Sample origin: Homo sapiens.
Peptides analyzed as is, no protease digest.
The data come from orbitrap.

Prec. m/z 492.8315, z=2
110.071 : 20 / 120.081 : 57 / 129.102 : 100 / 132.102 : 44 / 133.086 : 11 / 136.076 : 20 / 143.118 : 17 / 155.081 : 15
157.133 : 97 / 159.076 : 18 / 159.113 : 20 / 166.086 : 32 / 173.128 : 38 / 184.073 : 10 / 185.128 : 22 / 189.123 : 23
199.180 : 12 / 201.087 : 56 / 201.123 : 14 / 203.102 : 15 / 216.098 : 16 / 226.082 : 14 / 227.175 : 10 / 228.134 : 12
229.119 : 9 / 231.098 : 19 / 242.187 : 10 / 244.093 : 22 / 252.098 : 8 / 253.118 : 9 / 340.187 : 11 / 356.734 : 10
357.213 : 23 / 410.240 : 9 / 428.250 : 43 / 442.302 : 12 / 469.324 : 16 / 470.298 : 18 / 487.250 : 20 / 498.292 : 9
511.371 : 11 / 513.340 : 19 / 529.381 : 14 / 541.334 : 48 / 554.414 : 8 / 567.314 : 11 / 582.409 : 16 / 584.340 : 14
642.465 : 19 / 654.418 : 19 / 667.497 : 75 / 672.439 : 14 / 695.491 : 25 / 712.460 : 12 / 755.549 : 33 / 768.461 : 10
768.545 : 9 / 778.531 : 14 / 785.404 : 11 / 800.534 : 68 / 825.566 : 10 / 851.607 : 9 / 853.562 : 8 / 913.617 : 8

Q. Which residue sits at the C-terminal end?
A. Leucine or isoleucine, written L/I.

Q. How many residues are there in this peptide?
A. Residues: 9.

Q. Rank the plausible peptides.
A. ALKRLITGL (confidence 99%)

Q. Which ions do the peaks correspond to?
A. 132.102 = y1; 189.123 = y2; 672.439 = y6; 800.534 = y7; 913.617 = y8; 185.128 = b2; 469.324 = b4; 582.409 = b5; 695.491 = b6; 853.562 = b8; 778.531 = b7-H2O; 157.133 = a2; 554.414 = a5; 667.497 = a6; 825.566 = a8; 511.371 = int LKRL

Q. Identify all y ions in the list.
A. y1, y2, y6, y7 and y8.